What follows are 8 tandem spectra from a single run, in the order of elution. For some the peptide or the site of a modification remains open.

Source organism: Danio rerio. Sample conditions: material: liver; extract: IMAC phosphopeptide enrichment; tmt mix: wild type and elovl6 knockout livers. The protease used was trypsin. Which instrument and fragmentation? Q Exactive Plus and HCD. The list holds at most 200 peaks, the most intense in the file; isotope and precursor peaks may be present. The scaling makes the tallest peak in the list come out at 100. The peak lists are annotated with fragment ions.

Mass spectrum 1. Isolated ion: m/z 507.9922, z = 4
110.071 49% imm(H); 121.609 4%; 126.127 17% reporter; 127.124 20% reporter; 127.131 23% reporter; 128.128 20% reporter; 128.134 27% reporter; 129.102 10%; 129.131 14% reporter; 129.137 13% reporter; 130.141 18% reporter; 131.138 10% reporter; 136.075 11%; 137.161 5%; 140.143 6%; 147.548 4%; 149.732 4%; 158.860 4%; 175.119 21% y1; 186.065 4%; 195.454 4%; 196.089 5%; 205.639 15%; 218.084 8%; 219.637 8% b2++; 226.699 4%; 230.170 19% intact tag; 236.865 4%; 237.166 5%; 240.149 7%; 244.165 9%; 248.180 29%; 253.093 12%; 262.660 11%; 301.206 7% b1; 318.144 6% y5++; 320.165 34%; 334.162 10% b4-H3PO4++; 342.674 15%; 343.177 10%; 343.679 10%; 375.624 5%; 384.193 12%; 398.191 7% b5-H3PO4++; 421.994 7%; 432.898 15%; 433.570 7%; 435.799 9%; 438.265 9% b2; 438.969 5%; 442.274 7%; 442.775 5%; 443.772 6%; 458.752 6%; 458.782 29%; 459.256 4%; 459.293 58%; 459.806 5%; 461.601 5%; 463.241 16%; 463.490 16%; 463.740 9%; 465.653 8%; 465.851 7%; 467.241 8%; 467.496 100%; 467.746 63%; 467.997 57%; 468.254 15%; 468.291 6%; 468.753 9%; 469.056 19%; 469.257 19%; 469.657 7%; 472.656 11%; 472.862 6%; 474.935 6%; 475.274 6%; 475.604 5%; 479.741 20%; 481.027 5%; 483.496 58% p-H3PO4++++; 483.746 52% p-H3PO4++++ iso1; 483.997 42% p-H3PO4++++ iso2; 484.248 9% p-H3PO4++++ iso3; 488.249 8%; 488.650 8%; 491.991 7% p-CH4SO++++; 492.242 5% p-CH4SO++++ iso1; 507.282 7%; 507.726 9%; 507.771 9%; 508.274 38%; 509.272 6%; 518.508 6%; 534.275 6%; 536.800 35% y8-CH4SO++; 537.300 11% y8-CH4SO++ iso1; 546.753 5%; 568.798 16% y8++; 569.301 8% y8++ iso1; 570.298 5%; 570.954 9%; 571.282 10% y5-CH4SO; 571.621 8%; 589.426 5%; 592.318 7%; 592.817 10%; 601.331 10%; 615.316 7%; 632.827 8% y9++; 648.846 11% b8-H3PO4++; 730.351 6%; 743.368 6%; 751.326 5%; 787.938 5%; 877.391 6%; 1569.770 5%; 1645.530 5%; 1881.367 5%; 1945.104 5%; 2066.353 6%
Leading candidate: [TMT6plex]-AHS[Phospho]C[Carbamidomethyl]QGSK[TMT6plex]PM[Oxidation]SER, 40%

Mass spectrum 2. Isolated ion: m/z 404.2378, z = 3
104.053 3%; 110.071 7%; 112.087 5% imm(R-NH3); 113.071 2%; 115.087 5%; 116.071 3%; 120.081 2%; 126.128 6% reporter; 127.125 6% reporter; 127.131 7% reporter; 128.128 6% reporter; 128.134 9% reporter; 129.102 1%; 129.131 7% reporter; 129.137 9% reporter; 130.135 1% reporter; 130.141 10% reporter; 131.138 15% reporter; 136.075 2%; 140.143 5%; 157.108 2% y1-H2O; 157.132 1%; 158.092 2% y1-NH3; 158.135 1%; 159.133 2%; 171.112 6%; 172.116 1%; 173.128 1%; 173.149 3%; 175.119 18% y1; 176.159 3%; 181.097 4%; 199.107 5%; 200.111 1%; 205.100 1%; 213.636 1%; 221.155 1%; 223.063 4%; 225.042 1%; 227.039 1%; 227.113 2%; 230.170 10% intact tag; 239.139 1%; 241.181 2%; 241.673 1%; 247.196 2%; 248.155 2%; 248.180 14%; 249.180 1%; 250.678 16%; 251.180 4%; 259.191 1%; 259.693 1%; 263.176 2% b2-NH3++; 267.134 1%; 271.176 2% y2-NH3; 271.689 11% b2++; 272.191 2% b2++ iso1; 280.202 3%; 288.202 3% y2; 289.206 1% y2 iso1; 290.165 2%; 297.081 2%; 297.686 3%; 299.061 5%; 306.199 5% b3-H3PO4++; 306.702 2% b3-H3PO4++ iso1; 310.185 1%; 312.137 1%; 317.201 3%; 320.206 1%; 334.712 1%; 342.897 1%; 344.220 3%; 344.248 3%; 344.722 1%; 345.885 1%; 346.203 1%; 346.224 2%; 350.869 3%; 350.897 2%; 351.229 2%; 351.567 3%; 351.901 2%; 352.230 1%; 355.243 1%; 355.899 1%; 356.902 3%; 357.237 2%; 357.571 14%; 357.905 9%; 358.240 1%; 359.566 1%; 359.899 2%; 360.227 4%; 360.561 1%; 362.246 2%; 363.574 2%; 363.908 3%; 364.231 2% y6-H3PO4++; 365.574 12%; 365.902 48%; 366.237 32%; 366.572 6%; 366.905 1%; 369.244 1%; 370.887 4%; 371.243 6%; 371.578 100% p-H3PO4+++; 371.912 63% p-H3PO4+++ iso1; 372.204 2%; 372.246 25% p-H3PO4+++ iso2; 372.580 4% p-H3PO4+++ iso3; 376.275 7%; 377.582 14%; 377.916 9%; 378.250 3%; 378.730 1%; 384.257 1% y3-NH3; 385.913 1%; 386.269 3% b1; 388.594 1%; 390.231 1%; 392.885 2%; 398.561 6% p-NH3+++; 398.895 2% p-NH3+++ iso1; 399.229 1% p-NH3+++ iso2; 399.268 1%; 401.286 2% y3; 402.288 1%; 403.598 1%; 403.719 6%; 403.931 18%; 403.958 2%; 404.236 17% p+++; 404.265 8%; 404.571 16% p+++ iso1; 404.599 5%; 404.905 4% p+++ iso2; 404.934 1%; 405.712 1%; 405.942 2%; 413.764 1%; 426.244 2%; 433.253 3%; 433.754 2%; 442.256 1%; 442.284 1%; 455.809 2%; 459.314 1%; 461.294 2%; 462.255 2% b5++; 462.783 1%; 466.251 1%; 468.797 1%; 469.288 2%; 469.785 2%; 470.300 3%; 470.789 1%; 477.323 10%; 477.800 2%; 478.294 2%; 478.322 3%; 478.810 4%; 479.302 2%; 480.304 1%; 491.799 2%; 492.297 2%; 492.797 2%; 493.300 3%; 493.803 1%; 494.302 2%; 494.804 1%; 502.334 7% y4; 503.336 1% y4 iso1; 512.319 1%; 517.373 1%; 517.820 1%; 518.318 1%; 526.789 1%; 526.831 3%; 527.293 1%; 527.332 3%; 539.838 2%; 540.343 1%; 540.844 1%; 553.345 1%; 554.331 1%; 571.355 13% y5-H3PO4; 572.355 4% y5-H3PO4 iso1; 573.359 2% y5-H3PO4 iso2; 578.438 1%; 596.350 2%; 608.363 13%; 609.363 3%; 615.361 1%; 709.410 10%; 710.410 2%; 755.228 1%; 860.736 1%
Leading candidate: [TMT6plex]-RRS[Phospho]TLLR, 85%
PTMs: a TMT 6/10/11-plex tag on the N-terminus and phosphorylation on S3; Monoisotopic mass: 1209.6910 Da; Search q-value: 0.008

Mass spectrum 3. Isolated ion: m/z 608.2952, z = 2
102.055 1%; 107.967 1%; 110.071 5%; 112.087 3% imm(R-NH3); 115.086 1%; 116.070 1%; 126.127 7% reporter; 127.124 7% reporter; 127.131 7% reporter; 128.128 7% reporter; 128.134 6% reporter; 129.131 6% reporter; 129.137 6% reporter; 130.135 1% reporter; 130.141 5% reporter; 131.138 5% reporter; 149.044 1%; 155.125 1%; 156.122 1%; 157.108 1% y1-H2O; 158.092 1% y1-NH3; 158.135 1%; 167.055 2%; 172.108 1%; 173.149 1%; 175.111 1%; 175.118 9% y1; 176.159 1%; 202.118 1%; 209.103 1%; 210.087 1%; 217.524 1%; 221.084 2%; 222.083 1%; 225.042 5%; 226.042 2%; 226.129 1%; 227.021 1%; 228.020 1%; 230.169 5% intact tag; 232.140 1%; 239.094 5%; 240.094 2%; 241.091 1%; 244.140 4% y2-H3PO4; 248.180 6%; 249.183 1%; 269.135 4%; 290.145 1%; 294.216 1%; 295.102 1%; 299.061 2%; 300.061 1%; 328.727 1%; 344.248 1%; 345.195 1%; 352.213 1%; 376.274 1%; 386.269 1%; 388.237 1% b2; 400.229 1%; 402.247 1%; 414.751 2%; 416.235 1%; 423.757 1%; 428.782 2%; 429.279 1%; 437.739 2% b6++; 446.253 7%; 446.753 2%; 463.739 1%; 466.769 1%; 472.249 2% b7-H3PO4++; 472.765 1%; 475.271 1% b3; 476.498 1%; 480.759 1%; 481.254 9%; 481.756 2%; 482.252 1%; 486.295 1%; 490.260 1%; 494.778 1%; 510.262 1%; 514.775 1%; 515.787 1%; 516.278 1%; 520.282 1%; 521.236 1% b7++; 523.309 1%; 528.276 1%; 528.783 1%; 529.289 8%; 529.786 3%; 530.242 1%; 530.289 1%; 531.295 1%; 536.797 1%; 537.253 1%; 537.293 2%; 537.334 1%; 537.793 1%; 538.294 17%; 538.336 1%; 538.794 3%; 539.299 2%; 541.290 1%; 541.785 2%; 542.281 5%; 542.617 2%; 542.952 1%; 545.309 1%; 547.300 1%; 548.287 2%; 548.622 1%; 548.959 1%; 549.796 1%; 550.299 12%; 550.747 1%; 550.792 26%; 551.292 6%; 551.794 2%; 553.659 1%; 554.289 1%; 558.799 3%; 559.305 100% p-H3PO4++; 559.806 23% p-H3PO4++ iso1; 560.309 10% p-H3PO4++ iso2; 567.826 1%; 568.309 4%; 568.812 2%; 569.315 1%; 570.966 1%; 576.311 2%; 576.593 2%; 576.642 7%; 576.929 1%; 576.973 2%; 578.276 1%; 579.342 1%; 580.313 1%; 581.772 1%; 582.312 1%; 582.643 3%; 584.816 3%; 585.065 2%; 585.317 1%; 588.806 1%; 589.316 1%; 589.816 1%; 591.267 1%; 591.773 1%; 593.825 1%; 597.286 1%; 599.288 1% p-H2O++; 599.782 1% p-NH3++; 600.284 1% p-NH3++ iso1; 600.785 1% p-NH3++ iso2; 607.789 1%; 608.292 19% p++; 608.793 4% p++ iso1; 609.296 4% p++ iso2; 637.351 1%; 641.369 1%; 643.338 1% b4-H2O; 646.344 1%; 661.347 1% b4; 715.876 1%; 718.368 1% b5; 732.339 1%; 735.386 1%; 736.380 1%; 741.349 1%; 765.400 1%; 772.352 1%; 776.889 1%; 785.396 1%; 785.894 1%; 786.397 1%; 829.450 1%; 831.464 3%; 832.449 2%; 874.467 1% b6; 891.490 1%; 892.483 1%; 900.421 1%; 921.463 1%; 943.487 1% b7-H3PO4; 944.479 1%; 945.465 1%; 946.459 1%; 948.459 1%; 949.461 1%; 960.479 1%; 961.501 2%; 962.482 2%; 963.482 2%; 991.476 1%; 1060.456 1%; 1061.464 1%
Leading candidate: [TMT6plex]-GTSWGRS[Phospho]R, 25%

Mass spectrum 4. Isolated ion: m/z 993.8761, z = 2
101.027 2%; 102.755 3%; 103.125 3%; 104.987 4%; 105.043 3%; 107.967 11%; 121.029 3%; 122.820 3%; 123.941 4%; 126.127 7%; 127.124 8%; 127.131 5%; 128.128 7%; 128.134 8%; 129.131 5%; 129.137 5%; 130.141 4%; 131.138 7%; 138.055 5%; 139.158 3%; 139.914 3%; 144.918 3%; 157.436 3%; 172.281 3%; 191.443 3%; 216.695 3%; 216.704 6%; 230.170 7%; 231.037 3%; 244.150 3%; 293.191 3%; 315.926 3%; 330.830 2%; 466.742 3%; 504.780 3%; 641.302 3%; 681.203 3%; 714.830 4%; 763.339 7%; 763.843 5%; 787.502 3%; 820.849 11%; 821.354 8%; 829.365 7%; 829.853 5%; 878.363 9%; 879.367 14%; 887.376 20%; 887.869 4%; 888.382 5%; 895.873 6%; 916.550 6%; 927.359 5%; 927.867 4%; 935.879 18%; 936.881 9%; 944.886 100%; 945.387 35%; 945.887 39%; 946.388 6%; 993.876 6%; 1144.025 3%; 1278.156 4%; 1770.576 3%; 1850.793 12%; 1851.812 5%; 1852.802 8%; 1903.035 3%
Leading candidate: no peptide assigned

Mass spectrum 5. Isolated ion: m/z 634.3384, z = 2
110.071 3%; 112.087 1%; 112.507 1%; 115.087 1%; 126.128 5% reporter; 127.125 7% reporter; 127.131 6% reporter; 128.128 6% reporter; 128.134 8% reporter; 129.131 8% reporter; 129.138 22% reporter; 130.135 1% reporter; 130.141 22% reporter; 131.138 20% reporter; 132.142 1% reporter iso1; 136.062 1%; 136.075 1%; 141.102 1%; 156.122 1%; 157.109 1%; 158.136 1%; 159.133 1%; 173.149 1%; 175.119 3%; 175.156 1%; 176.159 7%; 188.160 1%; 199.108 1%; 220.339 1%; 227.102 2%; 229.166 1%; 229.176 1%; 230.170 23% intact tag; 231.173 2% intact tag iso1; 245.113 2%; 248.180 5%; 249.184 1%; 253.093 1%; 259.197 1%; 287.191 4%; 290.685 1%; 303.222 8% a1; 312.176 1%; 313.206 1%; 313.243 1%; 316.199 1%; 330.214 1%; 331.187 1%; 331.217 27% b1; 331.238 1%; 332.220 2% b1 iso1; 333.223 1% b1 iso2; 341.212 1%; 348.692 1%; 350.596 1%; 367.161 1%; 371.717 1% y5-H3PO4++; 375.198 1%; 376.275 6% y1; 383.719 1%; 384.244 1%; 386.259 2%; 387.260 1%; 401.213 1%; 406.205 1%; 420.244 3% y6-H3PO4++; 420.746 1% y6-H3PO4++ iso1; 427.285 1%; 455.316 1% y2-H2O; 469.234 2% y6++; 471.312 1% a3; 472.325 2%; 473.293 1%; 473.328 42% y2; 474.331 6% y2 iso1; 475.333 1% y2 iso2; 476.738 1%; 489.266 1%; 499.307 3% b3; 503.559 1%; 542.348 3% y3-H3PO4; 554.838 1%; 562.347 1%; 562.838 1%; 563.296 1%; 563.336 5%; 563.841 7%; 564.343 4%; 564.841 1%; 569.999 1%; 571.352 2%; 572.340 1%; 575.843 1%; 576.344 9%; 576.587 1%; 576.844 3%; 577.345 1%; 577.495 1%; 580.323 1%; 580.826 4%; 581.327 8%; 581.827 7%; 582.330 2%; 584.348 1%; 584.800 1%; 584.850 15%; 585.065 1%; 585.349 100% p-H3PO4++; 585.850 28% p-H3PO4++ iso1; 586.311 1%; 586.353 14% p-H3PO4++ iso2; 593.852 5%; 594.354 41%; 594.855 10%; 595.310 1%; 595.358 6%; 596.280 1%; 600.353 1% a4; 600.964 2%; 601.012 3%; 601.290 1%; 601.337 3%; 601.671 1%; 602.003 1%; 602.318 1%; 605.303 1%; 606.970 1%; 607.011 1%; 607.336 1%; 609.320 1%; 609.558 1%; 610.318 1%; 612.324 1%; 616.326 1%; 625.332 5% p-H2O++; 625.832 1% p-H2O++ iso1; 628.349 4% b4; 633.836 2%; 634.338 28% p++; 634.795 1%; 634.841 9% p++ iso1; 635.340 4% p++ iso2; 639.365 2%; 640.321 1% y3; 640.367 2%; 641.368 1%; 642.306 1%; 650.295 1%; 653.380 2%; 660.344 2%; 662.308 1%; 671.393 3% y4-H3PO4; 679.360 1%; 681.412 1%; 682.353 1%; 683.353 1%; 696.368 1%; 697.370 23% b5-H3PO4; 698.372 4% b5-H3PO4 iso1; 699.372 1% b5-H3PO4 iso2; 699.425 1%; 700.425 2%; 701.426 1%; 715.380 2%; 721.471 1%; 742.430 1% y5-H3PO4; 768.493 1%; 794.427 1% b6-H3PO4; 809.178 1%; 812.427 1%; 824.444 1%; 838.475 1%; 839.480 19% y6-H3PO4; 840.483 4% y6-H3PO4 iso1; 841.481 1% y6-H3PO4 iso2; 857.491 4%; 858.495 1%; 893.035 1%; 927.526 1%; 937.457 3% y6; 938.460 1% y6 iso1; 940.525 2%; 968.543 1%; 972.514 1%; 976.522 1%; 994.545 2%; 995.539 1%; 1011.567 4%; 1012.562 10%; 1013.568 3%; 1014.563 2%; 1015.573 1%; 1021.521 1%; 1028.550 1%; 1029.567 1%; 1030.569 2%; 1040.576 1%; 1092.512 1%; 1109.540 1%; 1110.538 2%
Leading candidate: [TMT6plex]-TPAES[Phospho]PK[TMT6plex], 90%
PTMs: a TMT 6/10/11-plex tag on the N-terminus, phosphorylation on S5 and a TMT 6/10/11-plex tag on K7; Monoisotopic mass: 1266.6627 Da; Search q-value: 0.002

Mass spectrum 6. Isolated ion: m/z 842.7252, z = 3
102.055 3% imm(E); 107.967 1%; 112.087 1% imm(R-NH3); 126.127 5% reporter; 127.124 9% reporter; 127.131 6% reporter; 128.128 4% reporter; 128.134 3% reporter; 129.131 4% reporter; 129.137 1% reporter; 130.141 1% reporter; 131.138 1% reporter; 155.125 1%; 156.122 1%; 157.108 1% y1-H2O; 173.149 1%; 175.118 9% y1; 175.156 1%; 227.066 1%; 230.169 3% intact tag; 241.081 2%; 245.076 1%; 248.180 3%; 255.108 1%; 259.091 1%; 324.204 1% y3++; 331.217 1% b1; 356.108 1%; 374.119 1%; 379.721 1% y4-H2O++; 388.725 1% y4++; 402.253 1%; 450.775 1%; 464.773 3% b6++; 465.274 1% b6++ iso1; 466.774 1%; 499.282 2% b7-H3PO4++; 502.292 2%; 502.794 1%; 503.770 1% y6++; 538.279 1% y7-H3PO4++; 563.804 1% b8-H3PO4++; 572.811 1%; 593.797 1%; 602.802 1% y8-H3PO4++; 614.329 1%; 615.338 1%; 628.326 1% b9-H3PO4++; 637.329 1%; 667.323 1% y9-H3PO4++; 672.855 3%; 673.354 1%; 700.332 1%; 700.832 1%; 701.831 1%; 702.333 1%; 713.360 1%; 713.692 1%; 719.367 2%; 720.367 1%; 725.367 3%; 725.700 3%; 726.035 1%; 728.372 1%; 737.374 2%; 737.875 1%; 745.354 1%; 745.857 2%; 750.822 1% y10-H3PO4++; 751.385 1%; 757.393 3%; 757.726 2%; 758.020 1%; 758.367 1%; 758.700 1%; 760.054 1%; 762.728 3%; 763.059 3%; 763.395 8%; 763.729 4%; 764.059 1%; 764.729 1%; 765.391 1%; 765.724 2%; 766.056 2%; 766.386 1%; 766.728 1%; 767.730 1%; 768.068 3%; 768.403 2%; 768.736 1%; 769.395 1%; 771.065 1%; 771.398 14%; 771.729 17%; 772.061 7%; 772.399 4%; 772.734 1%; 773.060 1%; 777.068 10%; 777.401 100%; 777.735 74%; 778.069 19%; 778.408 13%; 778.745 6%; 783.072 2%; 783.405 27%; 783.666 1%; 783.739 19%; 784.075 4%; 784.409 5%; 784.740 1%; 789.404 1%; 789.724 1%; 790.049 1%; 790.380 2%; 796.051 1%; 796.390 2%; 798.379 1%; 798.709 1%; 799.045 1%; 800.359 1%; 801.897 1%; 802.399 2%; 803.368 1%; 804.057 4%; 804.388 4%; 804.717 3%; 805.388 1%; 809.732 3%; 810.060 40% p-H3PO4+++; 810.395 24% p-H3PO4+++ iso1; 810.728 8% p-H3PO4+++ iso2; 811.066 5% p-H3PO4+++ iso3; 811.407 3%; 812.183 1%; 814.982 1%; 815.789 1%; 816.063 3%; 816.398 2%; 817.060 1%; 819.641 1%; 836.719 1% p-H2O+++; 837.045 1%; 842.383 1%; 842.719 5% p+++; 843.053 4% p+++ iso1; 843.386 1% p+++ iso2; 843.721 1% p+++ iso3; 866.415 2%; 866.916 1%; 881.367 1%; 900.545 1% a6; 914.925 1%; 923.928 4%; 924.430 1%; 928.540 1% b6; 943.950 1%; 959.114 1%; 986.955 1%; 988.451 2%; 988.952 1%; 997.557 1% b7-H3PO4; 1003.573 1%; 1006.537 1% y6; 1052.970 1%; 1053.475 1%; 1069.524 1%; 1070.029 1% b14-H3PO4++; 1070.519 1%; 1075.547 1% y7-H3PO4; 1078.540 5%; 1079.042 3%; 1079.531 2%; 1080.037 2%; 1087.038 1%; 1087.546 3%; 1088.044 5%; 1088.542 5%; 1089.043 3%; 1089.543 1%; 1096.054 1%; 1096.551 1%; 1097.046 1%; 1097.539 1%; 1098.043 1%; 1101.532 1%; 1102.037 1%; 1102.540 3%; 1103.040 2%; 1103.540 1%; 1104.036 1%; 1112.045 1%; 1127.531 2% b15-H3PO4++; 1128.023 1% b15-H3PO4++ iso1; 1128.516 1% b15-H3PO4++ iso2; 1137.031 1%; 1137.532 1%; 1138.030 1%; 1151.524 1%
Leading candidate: [TMT6plex]-TLARQES[Phospho]EES[Phospho]TEEK[TMT6plex]DR, 35% or [TMT6plex]-TLARQES[Phospho]EEST[Phospho]EEK[TMT6plex]DR, 5%
The site of the modification is ambiguous.

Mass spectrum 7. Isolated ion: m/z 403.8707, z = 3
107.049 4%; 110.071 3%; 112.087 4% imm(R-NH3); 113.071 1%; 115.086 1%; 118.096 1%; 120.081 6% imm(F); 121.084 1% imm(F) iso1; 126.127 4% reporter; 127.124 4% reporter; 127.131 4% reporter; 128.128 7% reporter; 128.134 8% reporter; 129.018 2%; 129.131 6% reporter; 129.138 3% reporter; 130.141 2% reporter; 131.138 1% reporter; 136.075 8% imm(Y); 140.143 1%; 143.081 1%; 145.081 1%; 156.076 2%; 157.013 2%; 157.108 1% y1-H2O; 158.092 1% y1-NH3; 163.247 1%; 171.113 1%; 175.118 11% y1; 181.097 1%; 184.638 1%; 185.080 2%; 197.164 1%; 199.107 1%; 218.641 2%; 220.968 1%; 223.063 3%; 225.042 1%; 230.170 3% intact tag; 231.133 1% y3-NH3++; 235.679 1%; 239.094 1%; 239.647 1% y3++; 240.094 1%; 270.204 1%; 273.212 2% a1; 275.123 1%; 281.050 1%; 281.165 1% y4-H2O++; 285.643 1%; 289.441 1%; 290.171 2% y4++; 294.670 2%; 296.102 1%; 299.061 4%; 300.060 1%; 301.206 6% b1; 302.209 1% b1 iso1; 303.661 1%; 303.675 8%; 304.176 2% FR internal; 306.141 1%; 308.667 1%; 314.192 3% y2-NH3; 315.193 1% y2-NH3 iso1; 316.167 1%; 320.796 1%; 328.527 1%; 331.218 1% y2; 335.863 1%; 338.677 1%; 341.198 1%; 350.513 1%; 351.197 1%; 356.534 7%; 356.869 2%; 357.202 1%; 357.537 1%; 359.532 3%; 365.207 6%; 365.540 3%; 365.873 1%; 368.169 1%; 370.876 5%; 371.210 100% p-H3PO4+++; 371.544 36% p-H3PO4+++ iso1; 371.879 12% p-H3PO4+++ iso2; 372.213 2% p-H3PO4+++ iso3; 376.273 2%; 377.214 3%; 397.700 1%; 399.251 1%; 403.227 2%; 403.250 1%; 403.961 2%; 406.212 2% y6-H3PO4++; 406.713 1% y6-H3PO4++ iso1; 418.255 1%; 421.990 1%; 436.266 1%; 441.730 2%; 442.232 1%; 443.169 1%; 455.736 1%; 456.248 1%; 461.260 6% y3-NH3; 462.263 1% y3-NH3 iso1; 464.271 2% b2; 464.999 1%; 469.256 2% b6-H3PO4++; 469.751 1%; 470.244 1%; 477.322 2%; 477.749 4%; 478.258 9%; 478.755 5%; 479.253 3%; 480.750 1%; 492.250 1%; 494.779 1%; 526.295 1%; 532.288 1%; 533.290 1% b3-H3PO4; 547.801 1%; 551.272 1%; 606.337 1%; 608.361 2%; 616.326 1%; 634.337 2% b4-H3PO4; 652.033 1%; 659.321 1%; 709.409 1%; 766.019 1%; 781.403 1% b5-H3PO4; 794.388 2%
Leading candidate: [TMT6plex]-AYS[Phospho]TFRR, 80% or [TMT6plex]-AYST[Phospho]FRR, 15%
The site of the modification is ambiguous.

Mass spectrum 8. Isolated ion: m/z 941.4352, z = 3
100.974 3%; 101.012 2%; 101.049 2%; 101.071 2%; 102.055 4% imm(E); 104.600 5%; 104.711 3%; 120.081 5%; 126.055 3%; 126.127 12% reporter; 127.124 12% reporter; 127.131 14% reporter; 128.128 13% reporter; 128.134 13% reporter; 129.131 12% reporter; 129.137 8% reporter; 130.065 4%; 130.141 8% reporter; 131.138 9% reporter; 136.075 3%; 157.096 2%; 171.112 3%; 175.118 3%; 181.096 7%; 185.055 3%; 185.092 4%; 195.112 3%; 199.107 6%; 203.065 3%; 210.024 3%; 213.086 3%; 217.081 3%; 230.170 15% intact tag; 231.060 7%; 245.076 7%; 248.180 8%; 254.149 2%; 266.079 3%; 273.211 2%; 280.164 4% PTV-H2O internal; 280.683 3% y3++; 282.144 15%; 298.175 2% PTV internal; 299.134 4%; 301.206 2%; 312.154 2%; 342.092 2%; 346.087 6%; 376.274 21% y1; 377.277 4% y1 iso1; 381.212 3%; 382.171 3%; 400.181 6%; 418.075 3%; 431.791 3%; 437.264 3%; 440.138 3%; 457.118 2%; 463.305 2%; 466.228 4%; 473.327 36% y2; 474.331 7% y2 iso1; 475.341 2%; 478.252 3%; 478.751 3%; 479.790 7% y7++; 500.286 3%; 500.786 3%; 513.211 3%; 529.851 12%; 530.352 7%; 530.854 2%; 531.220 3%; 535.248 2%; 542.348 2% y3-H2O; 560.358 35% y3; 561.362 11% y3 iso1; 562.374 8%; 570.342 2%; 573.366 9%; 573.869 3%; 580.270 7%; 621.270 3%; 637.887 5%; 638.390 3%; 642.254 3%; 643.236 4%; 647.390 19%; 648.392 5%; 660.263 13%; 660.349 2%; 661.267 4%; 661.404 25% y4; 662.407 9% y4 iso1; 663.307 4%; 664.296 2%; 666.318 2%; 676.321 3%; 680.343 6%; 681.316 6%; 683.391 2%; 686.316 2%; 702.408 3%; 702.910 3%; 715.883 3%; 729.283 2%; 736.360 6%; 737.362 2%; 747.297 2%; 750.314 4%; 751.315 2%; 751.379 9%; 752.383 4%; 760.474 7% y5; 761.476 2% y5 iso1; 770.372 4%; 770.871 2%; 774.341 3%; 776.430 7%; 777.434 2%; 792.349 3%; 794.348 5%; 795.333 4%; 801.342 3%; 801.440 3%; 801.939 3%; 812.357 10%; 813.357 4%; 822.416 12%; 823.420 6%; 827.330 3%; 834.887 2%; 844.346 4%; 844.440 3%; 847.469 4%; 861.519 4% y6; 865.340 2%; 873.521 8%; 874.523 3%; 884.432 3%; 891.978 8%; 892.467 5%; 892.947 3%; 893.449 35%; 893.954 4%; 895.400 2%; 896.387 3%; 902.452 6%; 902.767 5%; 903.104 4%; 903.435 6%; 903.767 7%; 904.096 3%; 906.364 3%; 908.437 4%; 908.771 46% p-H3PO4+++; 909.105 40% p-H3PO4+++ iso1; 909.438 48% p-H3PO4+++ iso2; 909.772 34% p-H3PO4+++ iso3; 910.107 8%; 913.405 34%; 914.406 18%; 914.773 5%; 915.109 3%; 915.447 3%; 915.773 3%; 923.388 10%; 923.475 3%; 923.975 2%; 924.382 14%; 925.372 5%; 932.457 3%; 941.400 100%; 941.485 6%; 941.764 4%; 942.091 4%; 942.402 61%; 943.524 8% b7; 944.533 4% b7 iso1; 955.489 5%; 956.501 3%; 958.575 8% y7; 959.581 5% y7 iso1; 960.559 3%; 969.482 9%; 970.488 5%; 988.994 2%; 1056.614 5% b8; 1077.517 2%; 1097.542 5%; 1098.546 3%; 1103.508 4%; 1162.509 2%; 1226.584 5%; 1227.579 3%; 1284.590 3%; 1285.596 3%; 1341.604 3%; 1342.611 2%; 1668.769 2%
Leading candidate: [TMT6plex]-IEGDSIVIS[Phospho]DS[Phospho]DDEPTVTSPK[TMT6plex], 85%
PTMs: a TMT 6/10/11-plex tag on the N-terminus, phosphorylation on S9, phosphorylation on S11 and a TMT 6/10/11-plex tag on K21; Monoisotopic mass: 2821.2965 Da; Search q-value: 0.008